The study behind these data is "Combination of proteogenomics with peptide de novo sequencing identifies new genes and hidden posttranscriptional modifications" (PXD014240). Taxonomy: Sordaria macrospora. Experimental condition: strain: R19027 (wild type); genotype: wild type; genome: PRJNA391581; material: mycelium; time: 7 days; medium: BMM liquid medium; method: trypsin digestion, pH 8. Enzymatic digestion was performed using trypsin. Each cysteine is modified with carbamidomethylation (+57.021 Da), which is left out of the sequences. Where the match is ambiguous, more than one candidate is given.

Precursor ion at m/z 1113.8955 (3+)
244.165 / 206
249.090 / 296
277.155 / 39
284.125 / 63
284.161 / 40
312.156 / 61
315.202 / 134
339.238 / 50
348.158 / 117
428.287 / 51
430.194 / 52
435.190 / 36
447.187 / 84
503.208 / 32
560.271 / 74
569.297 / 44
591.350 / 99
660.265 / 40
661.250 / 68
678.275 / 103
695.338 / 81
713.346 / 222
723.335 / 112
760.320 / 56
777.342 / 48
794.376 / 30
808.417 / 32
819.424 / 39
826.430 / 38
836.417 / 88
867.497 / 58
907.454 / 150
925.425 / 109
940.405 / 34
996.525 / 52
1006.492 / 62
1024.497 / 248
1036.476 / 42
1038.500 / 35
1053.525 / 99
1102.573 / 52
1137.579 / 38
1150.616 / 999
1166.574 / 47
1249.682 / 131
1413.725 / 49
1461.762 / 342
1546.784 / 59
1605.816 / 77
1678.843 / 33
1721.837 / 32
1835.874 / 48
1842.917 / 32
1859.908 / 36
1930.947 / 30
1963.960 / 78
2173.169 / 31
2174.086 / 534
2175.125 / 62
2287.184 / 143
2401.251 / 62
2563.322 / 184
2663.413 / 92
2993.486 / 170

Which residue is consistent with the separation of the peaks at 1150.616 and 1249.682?
The residue matching the gap of 99.066 is valine (V), residue mass 99.068.

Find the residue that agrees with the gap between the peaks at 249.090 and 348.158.
Observed 99.068, residue mass 99.068, matched to valine (V).

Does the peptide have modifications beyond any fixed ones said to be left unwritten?
Yes, oxidation on M2.

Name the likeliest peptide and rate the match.
TM(+15.99)VSNEVYLLPLKDDGSPDVPGEYIYIAPK - confident, 99%

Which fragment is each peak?
244.165	y2
315.202	y3
428.287	y4
591.350	y5
867.497	y7
1150.616	y10
1249.682	y11
1461.762	y13
1605.816	y15
1835.874	y17
1963.960	y18
2174.086	y20
2287.184	y21
2563.322	y23
249.090	b2
348.158	b3
435.190	b4
678.275	b6
777.342	b7
940.405	b8
1166.574	b10
284.161	b3-CH4SO
660.265	b6-H2O
661.250	b6-NH3
713.346	b7-CH4SO
760.320	b7-NH3
1102.573	b10-CH4SO
277.155	int YL
284.125	int PGE
312.156	int PDV
339.238	int PLK
430.194	int VSNE
447.187	int PGEY
560.271	int PGEYI
723.335	int PGEYIY